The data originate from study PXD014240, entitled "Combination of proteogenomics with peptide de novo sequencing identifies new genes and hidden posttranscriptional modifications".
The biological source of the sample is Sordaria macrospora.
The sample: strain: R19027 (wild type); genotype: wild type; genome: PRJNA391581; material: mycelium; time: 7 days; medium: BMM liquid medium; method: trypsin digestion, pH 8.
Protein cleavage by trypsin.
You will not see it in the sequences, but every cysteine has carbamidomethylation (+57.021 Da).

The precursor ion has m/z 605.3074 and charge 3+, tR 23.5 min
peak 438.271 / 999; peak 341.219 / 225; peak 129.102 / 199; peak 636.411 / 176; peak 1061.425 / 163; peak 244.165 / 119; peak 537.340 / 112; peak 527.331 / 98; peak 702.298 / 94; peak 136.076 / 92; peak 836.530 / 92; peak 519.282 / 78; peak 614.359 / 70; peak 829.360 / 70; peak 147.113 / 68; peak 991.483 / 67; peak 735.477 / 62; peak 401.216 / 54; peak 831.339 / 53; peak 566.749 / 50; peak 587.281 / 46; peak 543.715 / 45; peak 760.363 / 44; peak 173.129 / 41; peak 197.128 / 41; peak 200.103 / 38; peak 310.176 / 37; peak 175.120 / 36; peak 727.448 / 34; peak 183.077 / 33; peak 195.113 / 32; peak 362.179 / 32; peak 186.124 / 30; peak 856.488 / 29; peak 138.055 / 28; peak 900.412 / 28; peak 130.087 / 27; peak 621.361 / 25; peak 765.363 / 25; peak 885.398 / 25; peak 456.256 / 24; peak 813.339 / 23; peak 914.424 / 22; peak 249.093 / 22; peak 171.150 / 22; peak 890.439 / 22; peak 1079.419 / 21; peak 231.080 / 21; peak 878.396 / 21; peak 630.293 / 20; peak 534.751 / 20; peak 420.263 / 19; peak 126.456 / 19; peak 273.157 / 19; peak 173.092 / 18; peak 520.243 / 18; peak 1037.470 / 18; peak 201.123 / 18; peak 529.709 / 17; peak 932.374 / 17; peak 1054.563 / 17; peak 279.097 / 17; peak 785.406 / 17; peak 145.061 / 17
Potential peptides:
* SGKQGEDEM(+15.99)TVVVPPPK (99%)
Molecular formula: C77H128N20O28S; Bonds covered: 14 of 16; Measured neutral mass: 1812.900 Da; Residues the ladder does not order: S1-G2, G5-E6
Peak assignments: 438.271 y4; 341.219 y3; 129.102 y1-H2O; 636.411 y6; 1061.425 b10-H2O; 244.165 y2; 537.340 y5; 702.298 b7; 836.530 y8; 147.113 y1; 735.477 y7; 401.216 b4; 831.339 b8; 587.281 b6; 173.129 internal TV-CO; 197.128 internal VP; 195.113 internal PP; 186.124 internal GK; 130.087 y1-NH3; 813.339 b8-H2O; 249.093 internal M(+15.99)T; 1079.419 b10; 231.080 internal M(+15.99)T-H2O; 630.293 b12-H2O++; 420.263 y4-H2O; 273.157 b3; 201.123 internal TV; 145.061 b2